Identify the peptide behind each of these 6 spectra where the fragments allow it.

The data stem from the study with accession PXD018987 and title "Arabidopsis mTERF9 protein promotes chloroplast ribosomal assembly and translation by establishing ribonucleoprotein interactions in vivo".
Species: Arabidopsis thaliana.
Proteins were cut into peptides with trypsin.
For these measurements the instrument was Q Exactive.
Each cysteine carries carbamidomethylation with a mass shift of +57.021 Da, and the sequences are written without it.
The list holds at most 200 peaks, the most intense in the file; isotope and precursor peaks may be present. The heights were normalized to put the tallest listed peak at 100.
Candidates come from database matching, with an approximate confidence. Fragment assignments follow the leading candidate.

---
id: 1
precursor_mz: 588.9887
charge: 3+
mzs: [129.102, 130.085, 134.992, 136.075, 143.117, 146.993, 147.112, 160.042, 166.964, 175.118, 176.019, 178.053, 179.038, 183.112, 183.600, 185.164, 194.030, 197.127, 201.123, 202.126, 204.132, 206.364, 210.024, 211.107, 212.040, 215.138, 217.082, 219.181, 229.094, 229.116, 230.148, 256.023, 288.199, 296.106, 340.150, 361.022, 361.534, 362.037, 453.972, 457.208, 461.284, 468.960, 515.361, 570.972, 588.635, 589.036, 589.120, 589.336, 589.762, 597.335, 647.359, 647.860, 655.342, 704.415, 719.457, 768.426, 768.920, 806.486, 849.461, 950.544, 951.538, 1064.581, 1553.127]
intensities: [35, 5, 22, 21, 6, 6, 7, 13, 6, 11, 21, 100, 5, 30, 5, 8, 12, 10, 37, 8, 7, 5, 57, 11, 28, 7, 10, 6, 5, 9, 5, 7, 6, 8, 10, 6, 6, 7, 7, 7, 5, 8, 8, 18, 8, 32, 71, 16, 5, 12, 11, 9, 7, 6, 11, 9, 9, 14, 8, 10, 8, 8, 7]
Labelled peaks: 201.12 (a2) | 129.10 (y1-H2O) | 806.49 (y7) | 211.11 (b2-H2O) | 647.36 (y11 2+) | 719.46 (y6) | 340.15 (b3-H2O) | 768.43 (y13 2+) | 229.12 (b2) | 647.86 (y11 2+ M+1) | 515.36 (y4) | 1064.58 (y9) | 202.13 (a2 M+1) | 147.11 (y1) | 130.09 (y1-NH3)
Leading candidate: EVELTKEESGFLRVK via the M+1 peak
Assignment confidence: 0.99

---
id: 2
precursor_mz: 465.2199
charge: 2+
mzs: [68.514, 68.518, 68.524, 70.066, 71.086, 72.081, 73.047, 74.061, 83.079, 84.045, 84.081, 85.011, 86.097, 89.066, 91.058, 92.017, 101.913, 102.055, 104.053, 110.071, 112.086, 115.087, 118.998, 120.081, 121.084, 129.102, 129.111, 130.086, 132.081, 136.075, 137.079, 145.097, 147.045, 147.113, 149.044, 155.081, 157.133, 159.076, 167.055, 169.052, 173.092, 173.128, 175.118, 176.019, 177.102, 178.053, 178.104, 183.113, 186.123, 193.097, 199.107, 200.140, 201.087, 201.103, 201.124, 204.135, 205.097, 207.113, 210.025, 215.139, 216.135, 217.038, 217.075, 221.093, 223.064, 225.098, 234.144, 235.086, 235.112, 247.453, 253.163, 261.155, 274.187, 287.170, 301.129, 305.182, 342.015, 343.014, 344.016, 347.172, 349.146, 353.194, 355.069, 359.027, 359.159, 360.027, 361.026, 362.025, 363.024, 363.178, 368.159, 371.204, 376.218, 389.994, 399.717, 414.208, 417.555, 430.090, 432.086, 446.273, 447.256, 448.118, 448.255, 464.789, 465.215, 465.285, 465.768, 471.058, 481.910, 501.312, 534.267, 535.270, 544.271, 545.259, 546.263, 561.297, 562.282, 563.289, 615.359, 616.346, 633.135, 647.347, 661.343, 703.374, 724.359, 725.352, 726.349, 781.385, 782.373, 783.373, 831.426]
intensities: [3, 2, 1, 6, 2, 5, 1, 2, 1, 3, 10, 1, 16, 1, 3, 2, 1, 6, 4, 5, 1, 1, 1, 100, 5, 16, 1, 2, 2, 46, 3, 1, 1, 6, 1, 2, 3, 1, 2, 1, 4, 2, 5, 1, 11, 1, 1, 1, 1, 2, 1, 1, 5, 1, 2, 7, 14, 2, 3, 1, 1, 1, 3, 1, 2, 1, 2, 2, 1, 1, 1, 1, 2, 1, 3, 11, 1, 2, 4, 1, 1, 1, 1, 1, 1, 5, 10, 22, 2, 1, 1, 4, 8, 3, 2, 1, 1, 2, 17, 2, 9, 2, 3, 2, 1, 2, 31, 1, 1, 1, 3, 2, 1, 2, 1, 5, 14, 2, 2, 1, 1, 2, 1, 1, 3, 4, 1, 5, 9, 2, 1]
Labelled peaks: 120.08 (immonium F) | 136.08 (immonium Y) | 129.10 (y1-H2O) | 562.28 (y6) | 205.10 (b2) | 177.10 (a2) | 305.18 (y3) | 84.08 (immonium K-NH3) | 447.26 (y5) | 782.37 (y8) | 376.22 (y4) | 204.14 (y2) | 147.11 (y1) | 121.08 (immonium F M+1) | 725.35 (y7) | 173.09 (AT internal) | 137.08 (immonium Y M+1) | 448.26 (y5 M+1) | 783.37 (y8 M+1) | 193.10 (GY-CO internal) | 545.26 (y6-NH3) | 130.09 (y1-NH3) | 74.06 (immonium T) | 563.29 (y6 M+1) | 155.08 (AT-H2O internal) | 726.35 (y7 M+1) | 178.10 (a2 M+1) | 159.08 (TG internal) | 221.09 (GY internal) | 145.10 (AT-CO internal) | 287.17 (y3-H2O) | 368.16 (b3) | 546.26 (y6-NH3 M+1) | 363.18 (y7 2+) | 544.27 (y6-H2O) | 359.16 (N[Deamidated]AAT internal) | 186.12 (y2-H2O)
Leading candidate: FGYN[Deamidated]AATGK
Assignment confidence: 0.99

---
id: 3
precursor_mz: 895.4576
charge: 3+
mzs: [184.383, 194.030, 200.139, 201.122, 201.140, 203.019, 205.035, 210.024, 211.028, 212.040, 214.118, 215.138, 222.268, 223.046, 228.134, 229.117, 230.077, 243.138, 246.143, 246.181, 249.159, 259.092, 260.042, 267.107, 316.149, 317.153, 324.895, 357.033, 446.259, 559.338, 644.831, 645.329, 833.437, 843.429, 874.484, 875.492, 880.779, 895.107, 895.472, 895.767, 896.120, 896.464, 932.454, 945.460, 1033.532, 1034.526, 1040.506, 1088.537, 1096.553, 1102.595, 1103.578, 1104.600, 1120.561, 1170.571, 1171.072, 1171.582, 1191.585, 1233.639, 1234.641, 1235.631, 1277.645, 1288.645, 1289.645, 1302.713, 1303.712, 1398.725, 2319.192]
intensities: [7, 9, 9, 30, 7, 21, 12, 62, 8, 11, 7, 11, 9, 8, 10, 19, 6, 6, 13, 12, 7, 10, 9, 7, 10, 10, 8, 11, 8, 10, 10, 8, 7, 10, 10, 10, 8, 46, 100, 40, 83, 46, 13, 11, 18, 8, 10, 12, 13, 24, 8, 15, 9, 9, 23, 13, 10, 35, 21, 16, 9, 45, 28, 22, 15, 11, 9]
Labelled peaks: 1288.65 (y13) | 1233.64 (b11) | 1289.65 (y13 M+1) | 1171.07 (b22 2+ M+1) | 1234.64 (b11 M+1) | 229.12 (y2-NH3) | 1033.53 (y10) | 1104.60 (b10) | 246.14 (y2) | 1171.58 (b22 2+ M+2) | 228.13 (y2-H2O) | 1191.59 (y12) | 1170.57 (b22 2+) | 1120.56 (y11)
Leading candidate: IRITGITGYEEYPASPNVAVGEVNL + a sodium ion in place of a proton (+21.982 Da) (site open)
Assignment confidence: 0.40

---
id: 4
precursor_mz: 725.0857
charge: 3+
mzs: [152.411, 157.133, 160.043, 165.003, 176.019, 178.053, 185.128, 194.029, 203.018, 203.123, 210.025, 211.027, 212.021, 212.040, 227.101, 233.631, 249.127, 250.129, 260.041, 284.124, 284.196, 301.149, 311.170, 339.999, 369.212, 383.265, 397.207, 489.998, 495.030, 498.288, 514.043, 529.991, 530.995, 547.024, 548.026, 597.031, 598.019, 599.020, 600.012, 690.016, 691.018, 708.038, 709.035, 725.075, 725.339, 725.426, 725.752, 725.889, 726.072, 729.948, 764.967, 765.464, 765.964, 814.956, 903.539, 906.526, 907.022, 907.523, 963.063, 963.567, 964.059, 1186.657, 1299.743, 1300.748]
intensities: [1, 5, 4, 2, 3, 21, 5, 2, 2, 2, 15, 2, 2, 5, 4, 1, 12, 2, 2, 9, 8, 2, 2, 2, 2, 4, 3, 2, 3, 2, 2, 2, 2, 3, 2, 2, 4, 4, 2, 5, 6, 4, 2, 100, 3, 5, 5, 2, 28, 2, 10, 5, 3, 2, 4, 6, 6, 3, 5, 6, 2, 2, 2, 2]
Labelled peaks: 249.13 (y2) | 764.97 (b16 2+) | 284.12 (PEG internal) | 284.20 (b3) | 906.53 (b19 2+) | 907.02 (b19 2+ M+1) | 963.57 (b20 2+ M+1) | 185.13 (b2) | 963.06 (b20 2+) | 157.13 (a2) | 765.46 (b16 2+ M+1) | 383.27 (b4) | 765.96 (b16 2+ M+2) | 397.21 (PEGL internal) | 907.52 (b19 2+ M+2) | 311.17 (APAA internal) | 498.29 (b5) | 250.13 (y2 M+1)
Leading candidate: AIVVDKPKPKAPAAAAPEGLMV
Assignment confidence: 0.90

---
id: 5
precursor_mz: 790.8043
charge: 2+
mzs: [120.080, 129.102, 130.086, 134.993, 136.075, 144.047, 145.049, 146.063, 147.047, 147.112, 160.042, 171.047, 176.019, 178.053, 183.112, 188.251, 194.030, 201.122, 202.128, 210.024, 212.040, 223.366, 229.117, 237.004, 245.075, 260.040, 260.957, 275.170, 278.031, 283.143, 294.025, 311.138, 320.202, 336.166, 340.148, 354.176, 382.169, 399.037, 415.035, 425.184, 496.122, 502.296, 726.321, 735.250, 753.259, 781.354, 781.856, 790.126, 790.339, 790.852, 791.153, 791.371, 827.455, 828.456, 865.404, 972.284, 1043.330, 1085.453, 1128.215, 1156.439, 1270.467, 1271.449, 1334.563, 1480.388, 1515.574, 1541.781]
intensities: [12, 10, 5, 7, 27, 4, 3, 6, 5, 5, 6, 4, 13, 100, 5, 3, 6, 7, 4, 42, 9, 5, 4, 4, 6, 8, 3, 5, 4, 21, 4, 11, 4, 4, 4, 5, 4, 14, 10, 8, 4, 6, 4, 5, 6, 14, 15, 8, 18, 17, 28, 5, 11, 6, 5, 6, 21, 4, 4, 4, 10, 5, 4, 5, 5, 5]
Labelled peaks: 136.08 (immonium Y) | 1043.33 (y9) | 283.14 (a2) | 120.08 (immonium F) | 311.14 (b2) | 1270.47 (y11) | 425.18 (b3) | 245.08 (y2-H2O) | 972.28 (y8) | 1156.44 (y10)
Leading candidate: YFNIAENEGEEED with a sodium ion in place of a proton (+21.982 Da) (unlocalised)
Assignment confidence: 0.30

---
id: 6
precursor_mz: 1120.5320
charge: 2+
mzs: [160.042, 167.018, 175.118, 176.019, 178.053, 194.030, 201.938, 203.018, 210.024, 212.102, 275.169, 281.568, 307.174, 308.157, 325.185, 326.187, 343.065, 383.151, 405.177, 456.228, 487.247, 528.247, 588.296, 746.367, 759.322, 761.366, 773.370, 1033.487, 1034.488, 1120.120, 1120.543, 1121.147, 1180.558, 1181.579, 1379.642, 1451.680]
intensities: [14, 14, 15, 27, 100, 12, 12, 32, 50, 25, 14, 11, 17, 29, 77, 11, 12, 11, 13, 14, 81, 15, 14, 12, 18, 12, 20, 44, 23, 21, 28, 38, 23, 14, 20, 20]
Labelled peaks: 487.25 (y4) | 325.19 (b3) | 1033.49 (y9) | 308.16 (b3-NH3) | 212.10 (b2) | 1034.49 (y9 M+1) | 1180.56 (y10) | 1379.64 (y12) | 773.37 (y7) | 307.17 (b3-H2O) | 528.25 (PIMAD internal) | 275.17 (y2) | 588.30 (y5) | 456.23 (b4) | 405.18 (ADFA internal) | 326.19 (b3 M+1)
Leading candidate: NPIMADFAAQFPYNATPDQK via the M+1 peak
Assignment confidence: 0.99